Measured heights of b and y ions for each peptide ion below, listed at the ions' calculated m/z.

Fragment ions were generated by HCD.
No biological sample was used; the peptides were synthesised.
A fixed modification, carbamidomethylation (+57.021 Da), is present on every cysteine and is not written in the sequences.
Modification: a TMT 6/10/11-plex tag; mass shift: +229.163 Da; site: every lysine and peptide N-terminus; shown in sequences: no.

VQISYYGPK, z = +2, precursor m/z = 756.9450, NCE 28
329.239|100 "b1"
457.297|100 "b2"
473.328|50 "y2"
530.350|100 "y3"
570.381|100 "b3"
657.413|50 "b4"
693.413|100 "y4"
820.477|50 "b5"
943.509|100 "y6"
983.540|50 "b6"
1184.651|50 "y8"

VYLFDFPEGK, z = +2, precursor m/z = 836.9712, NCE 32
329.239|56 "b1"
376.276|8 "y1"
433.297|36 "y2"
492.302|43 "b2"
562.340|5 "y3"
605.386|42 "b3"
659.393|74 "y4"
752.454|20 "b4"
806.461|92 "y5"
867.481|100 "b5"
921.488|27 "y6"
1014.550|30 "b6"
1068.556|33 "y7"
1111.603|1 "b7"
1181.640|18 "y8"
1240.645|9 "b8"
1297.667|2 "b9"
1344.704|30 "y9"

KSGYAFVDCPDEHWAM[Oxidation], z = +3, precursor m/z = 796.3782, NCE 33
166.053|17 "y1"
237.090|11 "y2"
294.218|3 "b1++"
337.734|2 "b2++"
366.244|3 "b3++"
423.170|12 "y3"
447.776|16 "b4++"
483.295|33 "b5++"
556.829|50 "b6++"
560.229|7 "y4"
587.428|4 "b1"
606.363|29 "b7++"
663.877|100 "b8++"
674.460|1 "b2"
743.892|47 "b9++"
849.932|51 "b11++"
894.545|4 "b4"
901.351|2 "y7"
914.453|49 "b12++"
965.582|6 "b5"
982.982|7 "b13++"
1061.381|2 "y8"
1112.651|5 "b6"
1176.408|2 "y9"
1211.719|3 "b7"
1326.746|7 "b8"
1486.776|2 "b9"

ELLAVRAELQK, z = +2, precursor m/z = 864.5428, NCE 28
359.213|56 "b1"
376.276|60 "y1"
456.297|2 "b6++"
472.297|46 "b2"
487.303|8 "y6++"
504.334|26 "y2"
536.837|6 "y7++"
556.337|9 "b8++"
572.356|8 "y8++"
585.381|45 "b3"
612.879|4 "b9++"
617.418|39 "y3"
628.898|8 "y9++"
656.418|45 "b4"
676.909|16 "b10++"
685.440|100 "y10++"
746.461|13 "y4"
755.486|27 "b5"
817.498|39 "y5"
911.588|20 "b6"
973.599|12 "y6"
982.625|5 "b7"
1072.668|10 "y7"
1111.667|31 "b8"
1143.705|22 "y8"
1224.751|11 "b9"
1256.789|18 "y9"
1352.810|28 "b10"
1369.873|25 "y10"

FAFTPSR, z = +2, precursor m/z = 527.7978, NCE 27
175.119|98 "y1"
262.151|3 "y2"
359.204|18 "y3"
377.239|40 "b1"
448.276|29 "b2"
460.251|8 "y4"
595.344|45 "b3"
607.320|16 "y5"
678.357|46 "y6"
696.392|100 "b4"
880.477|38 "b6"

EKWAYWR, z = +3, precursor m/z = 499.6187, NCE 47
175.119|100 "y1"
358.739|40 "b2++"
359.213|33 "b1"
361.198|16 "y2"
451.779|42 "b3++"
487.297|36 "b4++"
524.262|11 "y3"
568.829|4 "b5++"
569.822|3 "y6++"
595.299|12 "y4"
781.378|9 "y5"
902.550|2 "b3"
973.587|1 "b4"

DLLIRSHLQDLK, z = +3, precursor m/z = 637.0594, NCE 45
345.197|80 "b1"
376.276|92 "y1"
420.779|11 "b5++"
458.281|65 "b2"
489.360|75 "y2"
532.824|9 "b7++"
571.365|100 "b3"
589.366|9 "b8++"
604.387|23 "y3"
653.396|10 "b9++"
684.449|29 "b4"
710.909|28 "b10++"
732.445|28 "y4"
782.990|8 "y11++"
840.550|5 "b5"
845.529|24 "y5"
982.588|9 "y6"
1069.620|9 "y7"

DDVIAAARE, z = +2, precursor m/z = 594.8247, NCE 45
148.060|5 "y1"
304.162|7 "y2"
345.197|22 "b1"
375.199|5 "y3"
446.236|7 "y4"
460.224|100 "b2"
517.273|10 "y5"
521.298|3 "b8++"
559.292|88 "b3"
630.357|9 "y6"
672.377|54 "b4"
729.425|29 "y7"
743.414|46 "b5"
814.451|16 "b6"
844.452|17 "y8"
885.488|4 "b7"

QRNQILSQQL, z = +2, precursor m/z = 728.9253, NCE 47
132.102|53 "y1"
260.160|14 "y2"
358.229|86 "b1"
388.219|5 "y3"
435.261|98 "b5++"
491.803|47 "b6++"
514.330|42 "b2"
535.319|28 "b7++"
599.349|19 "b8++"
628.373|100 "b3"
756.431|84 "b4"
869.515|40 "b5"
982.600|16 "b6"
1069.632|26 "b7"